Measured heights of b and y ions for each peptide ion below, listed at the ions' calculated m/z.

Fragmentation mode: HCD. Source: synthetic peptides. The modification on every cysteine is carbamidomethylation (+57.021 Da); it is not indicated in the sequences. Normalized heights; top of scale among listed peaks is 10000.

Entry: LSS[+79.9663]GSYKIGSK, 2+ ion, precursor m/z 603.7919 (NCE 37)
1006.461 [700] y9
839.462 [5298] y8
782.441 [2700] y7
695.409 [5200] y6
547.250 [300] y10^2
532.345 [5801] y5
487.223 [800] b9^2
420.235 [900] y8^2
404.250 [9902] y4
391.724 [1100] y7^2
368.122 [200] b3
348.208 [500] y6^2
291.166 [10000] y3
234.145 [3201] y2
201.123 [2600] b2
147.113 [5498] y1

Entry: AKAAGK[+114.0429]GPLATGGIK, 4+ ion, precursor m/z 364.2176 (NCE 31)
813.483 [600] y9
698.394 [1500] b7
659.409 [1000] y7
546.325 [6001] y6
528.314 [4900] y10^2
475.287 [8701] y5
454.769 [300] b9^2
399.235 [800] b5
398.227 [1300] b8^2
378.734 [500] y8^2
374.240 [10000] y4
349.701 [1700] b7^2
342.214 [1700] b4
327.194 [400] b10^3
321.190 [900] b6^2
317.218 [2500] y3
271.176 [1899] b3
260.197 [1600] y2
238.147 [1300] y5^2
200.139 [4399] b2
187.624 [200] y4^2
159.113 [300] y3^2
147.113 [6001] y1

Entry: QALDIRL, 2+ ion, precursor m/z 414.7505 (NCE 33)
700.435 [1000] y6
629.398 [2700] y5
516.314 [6802] y4
401.287 [10000] y3
349.203 [2400] b6^2
315.203 [200] y5^2
313.187 [100] b3
288.203 [4299] y2
200.103 [400] b2
132.102 [100] y1

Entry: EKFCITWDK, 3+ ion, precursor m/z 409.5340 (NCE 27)
969.450 [100] y7
822.381 [100] y6
678.328 [200] b5
662.351 [1200] y5
565.244 [1300] b4
549.267 [10000] y4
448.219 [5400] y3
405.213 [500] b3
275.137 [900] y4^2
262.140 [5000] y2
258.145 [100] b2
147.113 [2100] y1

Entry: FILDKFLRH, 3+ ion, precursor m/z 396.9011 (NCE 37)
928.536 [900] y7
815.452 [5000] y6
700.425 [3999] y5
617.366 [400] b5
572.330 [10000] y4
464.772 [700] y7^2
425.262 [4800] y3
408.230 [2000] y6^2
350.716 [1899] y5^2
312.178 [1500] y2
286.669 [300] y4^2
261.160 [900] b2
156.077 [9702] y1

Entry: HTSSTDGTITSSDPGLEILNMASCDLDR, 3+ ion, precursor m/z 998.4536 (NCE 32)
1703.809 [1400] y15
1686.745 [1700] b17
1557.703 [600] b16
1549.735 [700] y13
1444.619 [1899] b15
1436.651 [2400] y12
1307.608 [3301] y11
1290.544 [9302] b13
1194.524 [7500] y10
1175.517 [600] b12
1088.485 [1000] b11
1081.440 [10000] y9
1079.502 [600] b21^2
1001.453 [1899] b10
967.397 [3999] y8
900.406 [4800] b9
852.408 [1400] y15^2
843.876 [2700] b17^2
836.357 [7402] y7
787.322 [3201] b8
779.355 [700] b16^2
765.320 [6699] y6
722.813 [1400] b15^2
686.274 [700] b7
678.288 [2500] y5
629.253 [2400] b6
518.257 [1400] y4
501.230 [700] b10^2
403.230 [2900] y3
290.146 [1100] y2
239.114 [2700] b2
175.119 [4600] y1

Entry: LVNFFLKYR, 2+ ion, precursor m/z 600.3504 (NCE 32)
1086.609 [600] y8
987.541 [10000] y7
873.498 [3401] y6
726.430 [5098] y5
621.340 [200] b5
579.361 [2600] y4
543.808 [2400] y8^2
494.274 [4299] y7^2
474.271 [400] b4
466.277 [1500] y3
437.253 [1200] y6^2
363.719 [500] y5^2
338.182 [1000] y2
327.203 [2100] b3
213.160 [2900] b2
175.119 [800] y1